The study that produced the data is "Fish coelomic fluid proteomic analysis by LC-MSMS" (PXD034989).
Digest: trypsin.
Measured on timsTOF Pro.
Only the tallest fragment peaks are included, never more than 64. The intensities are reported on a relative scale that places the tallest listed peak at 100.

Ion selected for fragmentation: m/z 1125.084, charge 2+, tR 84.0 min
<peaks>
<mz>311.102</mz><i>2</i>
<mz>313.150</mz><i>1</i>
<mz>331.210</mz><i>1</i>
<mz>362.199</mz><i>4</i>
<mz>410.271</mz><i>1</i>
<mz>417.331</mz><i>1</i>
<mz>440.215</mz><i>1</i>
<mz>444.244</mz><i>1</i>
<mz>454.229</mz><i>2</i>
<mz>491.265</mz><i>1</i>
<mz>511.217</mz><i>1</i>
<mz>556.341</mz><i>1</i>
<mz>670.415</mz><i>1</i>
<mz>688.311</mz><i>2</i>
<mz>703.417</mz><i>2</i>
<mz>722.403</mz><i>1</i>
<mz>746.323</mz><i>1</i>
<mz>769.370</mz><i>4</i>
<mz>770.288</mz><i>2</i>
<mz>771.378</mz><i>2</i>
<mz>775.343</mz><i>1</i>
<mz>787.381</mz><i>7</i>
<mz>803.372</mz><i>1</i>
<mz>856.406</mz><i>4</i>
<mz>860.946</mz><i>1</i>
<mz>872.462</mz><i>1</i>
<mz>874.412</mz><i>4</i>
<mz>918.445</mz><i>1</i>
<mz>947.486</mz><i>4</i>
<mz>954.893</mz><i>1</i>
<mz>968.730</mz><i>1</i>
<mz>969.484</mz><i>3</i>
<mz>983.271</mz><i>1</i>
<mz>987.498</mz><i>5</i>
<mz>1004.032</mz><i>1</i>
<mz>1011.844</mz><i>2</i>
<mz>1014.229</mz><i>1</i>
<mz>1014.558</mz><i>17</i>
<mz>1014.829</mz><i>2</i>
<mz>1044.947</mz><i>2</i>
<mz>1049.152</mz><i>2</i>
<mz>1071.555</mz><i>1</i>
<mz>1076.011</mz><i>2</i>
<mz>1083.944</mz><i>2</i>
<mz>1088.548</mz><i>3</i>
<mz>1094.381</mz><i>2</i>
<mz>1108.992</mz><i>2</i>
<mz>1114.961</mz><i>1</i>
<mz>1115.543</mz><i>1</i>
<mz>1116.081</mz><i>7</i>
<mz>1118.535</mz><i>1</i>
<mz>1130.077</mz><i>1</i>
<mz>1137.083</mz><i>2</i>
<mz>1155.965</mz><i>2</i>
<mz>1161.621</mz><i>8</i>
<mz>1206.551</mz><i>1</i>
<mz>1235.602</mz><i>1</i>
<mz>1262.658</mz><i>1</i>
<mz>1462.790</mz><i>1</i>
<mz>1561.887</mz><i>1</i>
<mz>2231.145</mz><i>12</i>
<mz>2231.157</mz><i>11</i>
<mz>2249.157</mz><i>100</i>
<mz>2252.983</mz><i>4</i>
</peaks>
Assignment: GSVLSEDVSLTFPTNVIQGSAK
How sure: fairly confident
Formula: C98H161N25O35
Backbone bonds with an ion: 8 of 21
Precursor neutral mass: 2248.153 Da
Ion assignments:
<peaks>
<mz>311.102</mz><i>2</i> "?"
<mz>313.150</mz><i>1</i> "int(PTN)"
<mz>331.210</mz><i>1</i> "?"
<mz>362.199</mz><i>4</i> "y4"
<mz>410.271</mz><i>1</i> "?"
<mz>417.331</mz><i>1</i> "?"
<mz>440.215</mz><i>1</i> "?"
<mz>444.244</mz><i>1</i> "b5"
<mz>454.229</mz><i>2</i> "?"
<mz>491.265</mz><i>1</i> "?"
<mz>511.217</mz><i>1</i> "?"
<mz>556.341</mz><i>1</i> "?"
<mz>670.415</mz><i>1</i> "?"
<mz>688.311</mz><i>2</i> "b7"
<mz>703.417</mz><i>2</i> "?"
<mz>722.403</mz><i>1</i> "?"
<mz>746.323</mz><i>1</i> "?"
<mz>769.370</mz><i>4</i> "b8-H2O"
<mz>770.288</mz><i>2</i> "?"
<mz>771.378</mz><i>2</i> "?"
<mz>775.343</mz><i>1</i> "?"
<mz>787.381</mz><i>7</i> "b8"
<mz>803.372</mz><i>1</i> "?"
<mz>856.406</mz><i>4</i> "b9-H2O"
<mz>860.946</mz><i>1</i> "?"
<mz>872.462</mz><i>1</i> "?"
<mz>874.412</mz><i>4</i> "b9"
<mz>918.445</mz><i>1</i> "?"
<mz>947.486</mz><i>4</i> "?"
<mz>954.893</mz><i>1</i> "?"
<mz>968.730</mz><i>1</i> "?"
<mz>969.484</mz><i>3</i> "b10-H2O"
<mz>983.271</mz><i>1</i> "?"
<mz>987.498</mz><i>5</i> "b10"
<mz>1004.032</mz><i>1</i> "?"
<mz>1011.844</mz><i>2</i> "?"
<mz>1014.229</mz><i>1</i> "?"
<mz>1014.558</mz><i>17</i> "y10"
<mz>1014.829</mz><i>2</i> "?"
<mz>1044.947</mz><i>2</i> "?"
<mz>1049.152</mz><i>2</i> "?"
<mz>1071.555</mz><i>1</i> "?"
<mz>1076.011</mz><i>2</i> "?"
<mz>1083.944</mz><i>2</i> "?"
<mz>1088.548</mz><i>3</i> "b11"
<mz>1094.381</mz><i>2</i> "?"
<mz>1108.992</mz><i>2</i> "?"
<mz>1114.961</mz><i>1</i> "?"
<mz>1115.543</mz><i>1</i> "?"
<mz>1116.081</mz><i>7</i> "prec-H2O++"
<mz>1118.535</mz><i>1</i> "?"
<mz>1130.077</mz><i>1</i> "?"
<mz>1137.083</mz><i>2</i> "?"
<mz>1155.965</mz><i>2</i> "?"
<mz>1161.621</mz><i>8</i> "y11"
<mz>1206.551</mz><i>1</i> "?"
<mz>1235.602</mz><i>1</i> "b12"
<mz>1262.658</mz><i>1</i> "y12"
<mz>1462.790</mz><i>1</i> "y14"
<mz>1561.887</mz><i>1</i> "?"
<mz>2231.145</mz><i>12</i> "?"
<mz>2231.157</mz><i>11</i> "?"
<mz>2249.157</mz><i>100</i> "prec"
<mz>2252.983</mz><i>4</i> "?"
</peaks>